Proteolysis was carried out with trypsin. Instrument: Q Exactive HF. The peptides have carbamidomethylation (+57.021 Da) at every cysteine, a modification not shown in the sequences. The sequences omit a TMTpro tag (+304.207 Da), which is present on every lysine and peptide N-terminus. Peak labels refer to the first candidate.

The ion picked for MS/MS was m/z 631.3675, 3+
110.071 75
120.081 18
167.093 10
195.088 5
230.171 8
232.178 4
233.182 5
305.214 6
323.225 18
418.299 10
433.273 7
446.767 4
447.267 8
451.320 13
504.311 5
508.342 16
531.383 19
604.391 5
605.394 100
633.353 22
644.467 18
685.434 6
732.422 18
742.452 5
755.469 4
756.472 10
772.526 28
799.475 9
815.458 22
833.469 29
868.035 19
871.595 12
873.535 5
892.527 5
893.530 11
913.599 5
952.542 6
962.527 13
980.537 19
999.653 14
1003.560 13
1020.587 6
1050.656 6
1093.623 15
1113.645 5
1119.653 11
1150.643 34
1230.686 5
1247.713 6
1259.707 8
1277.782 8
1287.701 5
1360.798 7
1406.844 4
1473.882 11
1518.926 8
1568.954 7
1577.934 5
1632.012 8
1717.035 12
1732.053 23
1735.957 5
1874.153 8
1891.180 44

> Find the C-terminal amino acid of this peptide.
Lysine, symbol K.

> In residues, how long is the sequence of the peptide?
12 residues.

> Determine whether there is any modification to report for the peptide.
Modifications to report: none.

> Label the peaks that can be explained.
- imm. H, 110.071
- imm. F, 120.081
- int GH-CO, 167.093
- int GH, 195.088
- whole tag, 305.214
- b1, 433.273
- y1, 451.320
- b2, 504.311
- y2, 508.342
- y3, 605.394
- b3, 633.353
- b4, 732.422
- y4, 742.452
- y5, 799.475
- b5-H2O, 815.458
- b5, 833.469
- a6, 952.542
- b6-H2O, 962.527
- b6, 980.537
- b7, 1093.623
- b8, 1150.643
- a9, 1259.707
- b9, 1287.701

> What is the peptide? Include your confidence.
#1 QAEVTFLGHPGK (0.99)

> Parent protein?
Nidogen 1 (Nid1, F1LM84), residues 518 to 529.